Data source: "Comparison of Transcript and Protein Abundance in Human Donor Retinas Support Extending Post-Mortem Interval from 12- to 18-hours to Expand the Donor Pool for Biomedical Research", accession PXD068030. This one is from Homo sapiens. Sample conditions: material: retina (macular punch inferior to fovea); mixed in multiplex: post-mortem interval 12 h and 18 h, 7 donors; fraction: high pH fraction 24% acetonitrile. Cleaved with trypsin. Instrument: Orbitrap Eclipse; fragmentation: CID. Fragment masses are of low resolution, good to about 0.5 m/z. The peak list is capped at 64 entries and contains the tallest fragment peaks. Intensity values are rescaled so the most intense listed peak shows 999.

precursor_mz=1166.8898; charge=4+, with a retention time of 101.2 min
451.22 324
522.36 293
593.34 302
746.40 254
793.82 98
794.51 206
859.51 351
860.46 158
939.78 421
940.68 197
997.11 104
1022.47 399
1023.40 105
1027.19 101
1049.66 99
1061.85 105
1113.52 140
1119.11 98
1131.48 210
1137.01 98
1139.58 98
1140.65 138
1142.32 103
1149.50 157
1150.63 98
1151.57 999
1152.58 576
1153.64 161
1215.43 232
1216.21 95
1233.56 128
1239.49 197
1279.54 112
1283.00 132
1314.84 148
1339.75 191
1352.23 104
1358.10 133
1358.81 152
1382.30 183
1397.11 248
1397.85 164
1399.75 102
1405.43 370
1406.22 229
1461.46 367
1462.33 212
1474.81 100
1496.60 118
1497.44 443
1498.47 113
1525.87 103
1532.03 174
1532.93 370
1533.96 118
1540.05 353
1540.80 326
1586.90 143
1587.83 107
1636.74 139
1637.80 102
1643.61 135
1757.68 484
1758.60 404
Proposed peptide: (tmtpro)-AEVAAIYEPPQIGTQN(deam)SLELLEDPK(tmtpro)AEVVDEIAAK(tmtpro)
Conf.: low, 50%
Other possibilities: (tmtpro)-AEVAAIYEPPQ(deam)IGTQNSLELLEDPK(tmtpro)AEVVDEIAAK(tmtpro) (very low, 5%); (tmtpro)-AEVAAIYEPPQIGTQ(deam)NSLELLEDPK(tmtpro)AEVVDEIAAK(tmtpro) (very low, 5%)
Too few site-determining ions to place the modification firmly.
Measured neutral mass: 4663.530 Da
Ion assignments under the best match: 451.22 is y1 | 522.36 is y2 | 593.34 is y3 | 746.40 is b5 | 859.51 is b6 | 860.46 is b6 M+1 | 939.78 is y12(2+) | 997.11 is y13(2+) | 1022.47 is b7 | 1023.40 is b7 M+1 | 1027.19 is y23(3+) | 1049.66 is y7 | 1061.85 is y14(2+) | 1139.58 is y26(3+) | 1151.57 is b8 | 1152.58 is b8 M+1 | 1239.49 is y17(2+) | 1339.75 is y19(2+) | 1397.11 is y20(2+) | 1540.05 is y23(2+) | 1586.90 is b12 | 1587.83 is b12 M+1 | 1757.68 is y27(2+)